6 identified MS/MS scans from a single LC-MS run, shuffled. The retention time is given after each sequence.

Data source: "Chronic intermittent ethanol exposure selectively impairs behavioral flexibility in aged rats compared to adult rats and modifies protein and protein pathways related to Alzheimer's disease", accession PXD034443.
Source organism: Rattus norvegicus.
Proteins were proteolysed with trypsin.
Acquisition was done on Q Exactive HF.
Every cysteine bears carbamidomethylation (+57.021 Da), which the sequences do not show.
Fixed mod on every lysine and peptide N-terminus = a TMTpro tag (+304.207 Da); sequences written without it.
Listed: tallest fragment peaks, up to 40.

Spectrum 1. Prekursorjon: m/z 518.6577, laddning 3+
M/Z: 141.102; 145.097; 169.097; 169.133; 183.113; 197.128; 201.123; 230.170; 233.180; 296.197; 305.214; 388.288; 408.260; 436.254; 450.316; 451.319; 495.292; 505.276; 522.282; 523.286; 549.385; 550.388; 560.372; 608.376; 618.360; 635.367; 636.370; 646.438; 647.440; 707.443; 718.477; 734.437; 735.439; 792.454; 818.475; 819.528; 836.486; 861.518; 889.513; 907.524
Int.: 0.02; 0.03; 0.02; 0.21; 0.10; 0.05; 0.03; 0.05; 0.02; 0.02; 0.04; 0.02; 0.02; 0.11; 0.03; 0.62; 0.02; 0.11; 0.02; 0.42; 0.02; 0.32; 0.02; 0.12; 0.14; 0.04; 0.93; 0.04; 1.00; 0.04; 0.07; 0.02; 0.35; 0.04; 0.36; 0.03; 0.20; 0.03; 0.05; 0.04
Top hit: MSLVTAPVK, high, 99%
Annotation: 141.102 -> int AP-CO, 169.097 -> int AP, 169.133 -> int PV-CO, 183.113 -> int SL-H2O, 197.128 -> int PV, 201.123 -> int SL, 305.214 -> whole tag, 408.260 -> a1, 436.254 -> b1, 451.319 -> y1, 495.292 -> a2, 505.276 -> b2-H2O, 523.286 -> b2, 550.388 -> y2, 608.376 -> a3, 618.360 -> b3-H2O, 636.370 -> b3, 647.440 -> y3, 707.443 -> a4, 718.477 -> y4, 735.439 -> b4, 818.475 -> b5-H2O, 819.528 -> y5, 836.486 -> b5, 889.513 -> b6-H2O, 907.524 -> b6
Recorded at 68.5 min

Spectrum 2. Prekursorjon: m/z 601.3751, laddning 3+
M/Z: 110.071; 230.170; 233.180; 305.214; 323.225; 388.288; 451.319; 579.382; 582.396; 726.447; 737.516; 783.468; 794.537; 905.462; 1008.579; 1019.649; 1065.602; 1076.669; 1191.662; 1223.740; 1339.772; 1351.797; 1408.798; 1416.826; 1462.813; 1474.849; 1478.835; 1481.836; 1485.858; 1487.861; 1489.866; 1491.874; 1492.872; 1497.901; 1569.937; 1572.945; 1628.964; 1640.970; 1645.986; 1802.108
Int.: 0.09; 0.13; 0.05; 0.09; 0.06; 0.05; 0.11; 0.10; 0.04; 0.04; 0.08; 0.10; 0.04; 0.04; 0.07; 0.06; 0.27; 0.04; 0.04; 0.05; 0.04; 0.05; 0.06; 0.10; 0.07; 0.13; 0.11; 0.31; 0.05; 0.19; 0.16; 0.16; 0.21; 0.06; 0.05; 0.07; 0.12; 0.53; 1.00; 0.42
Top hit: KGPQGFQK, high, 99%
Annotation: 305.214 -> whole tag, 451.319 -> y1, 579.382 -> y2, 726.447 -> y3, 737.516 -> b1, 783.468 -> y4, 794.537 -> b2, 1008.579 -> y6, 1019.649 -> b4, 1065.602 -> y7, 1076.669 -> b5, 1223.740 -> b6, 1351.797 -> b7, 1802.108 -> precursor
Recorded at 38.1 min

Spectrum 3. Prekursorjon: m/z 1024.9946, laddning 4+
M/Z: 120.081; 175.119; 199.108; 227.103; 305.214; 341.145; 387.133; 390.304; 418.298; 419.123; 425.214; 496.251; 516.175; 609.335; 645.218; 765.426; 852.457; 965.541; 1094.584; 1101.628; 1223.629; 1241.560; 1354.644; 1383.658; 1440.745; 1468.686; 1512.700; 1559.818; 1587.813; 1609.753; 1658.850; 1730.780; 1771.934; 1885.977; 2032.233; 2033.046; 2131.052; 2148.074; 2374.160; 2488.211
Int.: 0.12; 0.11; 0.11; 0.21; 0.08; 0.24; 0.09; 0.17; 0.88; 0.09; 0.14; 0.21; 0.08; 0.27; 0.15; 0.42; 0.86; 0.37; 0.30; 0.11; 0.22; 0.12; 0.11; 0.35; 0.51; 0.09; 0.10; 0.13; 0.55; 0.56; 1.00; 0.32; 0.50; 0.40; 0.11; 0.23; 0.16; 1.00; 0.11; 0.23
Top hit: IPPNFEVSHDFAINFDPENPECEEISGVIASYR, high, 99%
Annotation: 120.081 -> F immonium, 175.119 -> y1, 199.108 -> int PE-CO, 227.103 -> int PE, 305.214 -> whole tag, 341.145 -> int PEN, 387.133 -> int PEC, 390.304 -> a1, 418.298 -> b1, 419.123 -> int ECE, 425.214 -> y3, 496.251 -> y4, 516.175 -> int PECE, 609.335 -> y5, 645.218 -> int PECEE, 765.426 -> y7, 852.457 -> y8, 965.541 -> y9, 1094.584 -> y10, 1101.628 -> b7, 1223.629 -> y11, 1383.658 -> y12, 1440.745 -> b10, 1512.700 -> y13, 1559.818 -> a11, 1587.813 -> b11, 1609.753 -> y14, 1658.850 -> b12, 1771.934 -> b13, 1885.977 -> b14, 2033.046 -> b15, 2131.052 -> b16-NH3, 2148.074 -> b16, 2374.160 -> b18, 2488.211 -> b19
Recorded at 96.4 min

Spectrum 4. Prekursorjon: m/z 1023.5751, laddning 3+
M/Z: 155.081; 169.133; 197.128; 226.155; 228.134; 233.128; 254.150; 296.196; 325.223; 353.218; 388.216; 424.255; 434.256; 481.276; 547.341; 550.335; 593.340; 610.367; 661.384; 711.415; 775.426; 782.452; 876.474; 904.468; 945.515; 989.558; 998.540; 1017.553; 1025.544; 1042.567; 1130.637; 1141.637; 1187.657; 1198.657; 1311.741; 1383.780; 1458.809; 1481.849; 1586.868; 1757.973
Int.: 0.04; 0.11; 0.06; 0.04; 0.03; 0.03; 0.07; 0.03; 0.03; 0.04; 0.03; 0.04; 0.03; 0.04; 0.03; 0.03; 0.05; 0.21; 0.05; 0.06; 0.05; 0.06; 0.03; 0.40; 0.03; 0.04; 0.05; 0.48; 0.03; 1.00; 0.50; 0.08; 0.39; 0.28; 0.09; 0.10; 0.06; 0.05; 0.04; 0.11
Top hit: ELNNEILGPVVQFLGVPYATPPLGAR, high, 99%
Annotation: 155.081 -> int GP, 169.133 -> int PV-CO, 197.128 -> int PV, 228.134 -> int LN, 254.150 -> int GPV, 296.196 -> int PVV, 353.218 -> int GPVV, 424.255 -> int PVVQ, 434.256 -> b1, 547.341 -> b2, 593.340 -> y6-NH3, 610.367 -> y6, 661.384 -> b3, 711.415 -> y7, 775.426 -> b4, 782.452 -> y8, 876.474 -> a5, 904.468 -> b5, 945.515 -> y9, 989.558 -> a6, 1017.553 -> b6, 1025.544 -> y10-NH3, 1042.567 -> y10, 1130.637 -> b7, 1141.637 -> y11, 1187.657 -> b8, 1198.657 -> y12, 1311.741 -> y13, 1383.780 -> b10, 1458.809 -> y14, 1586.868 -> y15, 1757.973 -> b13
Recorded at 105.9 min

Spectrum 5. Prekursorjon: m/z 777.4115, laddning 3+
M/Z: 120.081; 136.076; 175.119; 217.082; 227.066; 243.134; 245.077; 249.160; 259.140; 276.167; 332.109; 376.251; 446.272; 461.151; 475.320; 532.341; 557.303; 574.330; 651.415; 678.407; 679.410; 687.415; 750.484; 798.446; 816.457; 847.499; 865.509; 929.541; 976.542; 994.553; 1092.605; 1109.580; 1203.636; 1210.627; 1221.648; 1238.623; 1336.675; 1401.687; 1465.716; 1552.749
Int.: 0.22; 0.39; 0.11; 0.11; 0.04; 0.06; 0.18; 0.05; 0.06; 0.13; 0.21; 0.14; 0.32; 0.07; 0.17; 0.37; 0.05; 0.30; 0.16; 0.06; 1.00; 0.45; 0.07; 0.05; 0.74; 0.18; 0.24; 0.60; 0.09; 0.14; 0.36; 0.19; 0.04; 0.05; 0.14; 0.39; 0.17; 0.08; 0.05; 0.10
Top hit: AVGFVSEDEYLEIQGITR, high, 99%
Annotation: 120.081 -> F immonium, 136.076 -> Y immonium, 175.119 -> y1, 217.082 -> int SE, 227.066 -> int ED-H2O, 243.134 -> int LE, 245.077 -> int ED, 259.140 -> y2-NH3, 276.167 -> y2, 332.109 -> int SED, 376.251 -> b1, 446.272 -> y4, 461.151 -> int SEDE, 475.320 -> b2, 532.341 -> b3, 557.303 -> y5-NH3, 574.330 -> y5, 651.415 -> a4, 679.410 -> b4, 687.415 -> y6, 798.446 -> y7-H2O, 816.457 -> y7, 847.499 -> b6-H2O, 865.509 -> b6, 929.541 -> y8, 976.542 -> b7-H2O, 994.553 -> b7, 1092.605 -> y9, 1109.580 -> b8, 1203.636 -> y10-H2O, 1210.627 -> a9, 1221.648 -> y10, 1238.623 -> b9, 1336.675 -> y11, 1401.687 -> b10, 1465.716 -> y12, 1552.749 -> y13
Recorded at 88.9 min

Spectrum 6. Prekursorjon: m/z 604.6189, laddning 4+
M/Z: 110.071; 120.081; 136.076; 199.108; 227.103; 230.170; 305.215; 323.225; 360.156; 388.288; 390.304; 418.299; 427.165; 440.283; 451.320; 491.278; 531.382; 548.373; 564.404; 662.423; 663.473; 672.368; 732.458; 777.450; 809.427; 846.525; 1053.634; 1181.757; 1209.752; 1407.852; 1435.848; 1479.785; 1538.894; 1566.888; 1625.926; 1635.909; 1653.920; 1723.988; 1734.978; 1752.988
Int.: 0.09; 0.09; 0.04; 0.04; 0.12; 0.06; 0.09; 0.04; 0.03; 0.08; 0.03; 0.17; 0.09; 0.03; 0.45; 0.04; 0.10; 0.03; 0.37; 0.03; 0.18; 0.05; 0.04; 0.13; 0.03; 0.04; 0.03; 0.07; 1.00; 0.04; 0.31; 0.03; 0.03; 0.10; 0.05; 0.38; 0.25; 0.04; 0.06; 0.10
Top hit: ILMDKPEMSVVLK, high, 99%
Annotation: 199.108 -> int PE-CO, 227.103 -> int PE, 305.215 -> whole tag, 360.156 -> int LMD, 390.304 -> a1, 418.299 -> b1, 451.320 -> y1, 531.382 -> b2, 564.404 -> y2, 662.423 -> b3, 663.473 -> y3, 777.450 -> b4, 1181.757 -> a5, 1209.752 -> b5, 1407.852 -> a7, 1435.848 -> b7, 1538.894 -> a8, 1566.888 -> b8, 1625.926 -> a9, 1635.909 -> b9-H2O, 1653.920 -> b9, 1734.978 -> b10-H2O, 1752.988 -> b10
Recorded at 81.8 min